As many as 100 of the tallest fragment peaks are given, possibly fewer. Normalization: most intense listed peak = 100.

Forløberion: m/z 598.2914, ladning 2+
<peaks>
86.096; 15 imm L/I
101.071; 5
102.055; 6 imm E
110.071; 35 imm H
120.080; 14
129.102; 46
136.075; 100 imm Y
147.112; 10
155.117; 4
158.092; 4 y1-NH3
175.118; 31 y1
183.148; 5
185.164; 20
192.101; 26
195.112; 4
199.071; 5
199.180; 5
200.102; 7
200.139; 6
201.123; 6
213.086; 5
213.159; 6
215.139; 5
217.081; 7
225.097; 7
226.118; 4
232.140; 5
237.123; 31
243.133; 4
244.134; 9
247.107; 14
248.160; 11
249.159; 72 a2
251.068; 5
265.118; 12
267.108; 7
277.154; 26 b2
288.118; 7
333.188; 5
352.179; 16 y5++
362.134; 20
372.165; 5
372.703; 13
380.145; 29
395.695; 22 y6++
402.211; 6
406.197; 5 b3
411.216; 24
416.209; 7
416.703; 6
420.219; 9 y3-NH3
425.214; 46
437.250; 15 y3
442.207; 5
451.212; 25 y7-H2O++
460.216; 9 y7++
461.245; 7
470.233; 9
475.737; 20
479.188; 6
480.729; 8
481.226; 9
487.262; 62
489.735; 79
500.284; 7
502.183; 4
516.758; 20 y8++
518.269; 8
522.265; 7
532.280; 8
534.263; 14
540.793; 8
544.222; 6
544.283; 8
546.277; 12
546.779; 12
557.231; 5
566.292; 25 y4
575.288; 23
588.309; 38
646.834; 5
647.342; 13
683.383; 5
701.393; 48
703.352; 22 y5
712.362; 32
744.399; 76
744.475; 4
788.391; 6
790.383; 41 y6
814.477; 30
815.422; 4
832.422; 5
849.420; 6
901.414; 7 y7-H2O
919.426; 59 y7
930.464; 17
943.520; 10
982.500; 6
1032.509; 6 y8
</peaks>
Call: YLESHEYVR (99%)
Modifications: none
Elemental formula: C54H78N14O17
Calculated mass: 1194.5669 Da
Explained intensity: 34%
Backbone bonds with an ion: 7 of 8
Neutral mass: 1194.568 Da

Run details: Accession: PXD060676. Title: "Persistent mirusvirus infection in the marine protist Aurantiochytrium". Conditions of this sample: organism: Aurantiochytrium limacinum; strain: ATCC MYA-1381. The protease here was trypsin. The fragmentation method was HCD, and the measurements were made on Orbitrap Fusion Lumos.